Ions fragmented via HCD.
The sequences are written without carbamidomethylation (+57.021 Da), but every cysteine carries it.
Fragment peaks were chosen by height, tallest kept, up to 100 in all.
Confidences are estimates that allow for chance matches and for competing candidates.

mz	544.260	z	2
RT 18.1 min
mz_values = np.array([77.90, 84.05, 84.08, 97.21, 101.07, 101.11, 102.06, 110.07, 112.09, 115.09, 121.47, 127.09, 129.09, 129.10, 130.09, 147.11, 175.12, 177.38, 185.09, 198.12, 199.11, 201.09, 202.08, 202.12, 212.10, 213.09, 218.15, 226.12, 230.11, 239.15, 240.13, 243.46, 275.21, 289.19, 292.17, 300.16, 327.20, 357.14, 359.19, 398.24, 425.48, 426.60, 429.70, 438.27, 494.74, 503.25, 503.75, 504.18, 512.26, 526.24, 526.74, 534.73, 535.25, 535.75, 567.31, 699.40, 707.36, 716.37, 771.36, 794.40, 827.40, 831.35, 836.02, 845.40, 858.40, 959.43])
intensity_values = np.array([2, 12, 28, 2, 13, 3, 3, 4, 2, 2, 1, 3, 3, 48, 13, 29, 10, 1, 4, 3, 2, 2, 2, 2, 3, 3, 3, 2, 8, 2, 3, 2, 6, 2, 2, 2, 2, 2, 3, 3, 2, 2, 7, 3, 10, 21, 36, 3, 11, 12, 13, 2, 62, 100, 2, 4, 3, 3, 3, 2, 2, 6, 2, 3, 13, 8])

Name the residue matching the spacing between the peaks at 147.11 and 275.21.
The separation is 128.10, consistent with lysine (K) at residue mass 128.09.

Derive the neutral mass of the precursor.
1086.505 Da, where the mass equals 2 times (m/z − 1.00728).

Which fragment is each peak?
535.75: prec-NH3++
535.25: prec-H2O++
129.10: y1-H2O
147.11: y1
84.08: imm K-NH3
101.07: a1
130.09: y1-NH3
858.40: y7
84.05: imm E-H2O
512.26: prec-CH4SO++
959.43: y8
230.11: b2
429.70: y7++
275.21: y2
771.36: y6
213.09: b2-NH3
212.10: b2-H2O
102.06: imm E
504.18: b5-NH3
101.11: imm K
438.27: y3
567.31: y4
292.17: internal YK
794.40: y7-CH4SO
202.12: a2
357.14: b4-NH3

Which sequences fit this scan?
QTSGM(ox)EYKK
Certainty: confident, 99%

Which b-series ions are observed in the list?
b2.

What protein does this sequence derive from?
Calnexin (CANX, P27824), residues 508 to 516.

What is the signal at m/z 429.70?
m/z 429.70 is labelled y7++, which refers to the last 7 residues (SGMEYKK), charge 2+.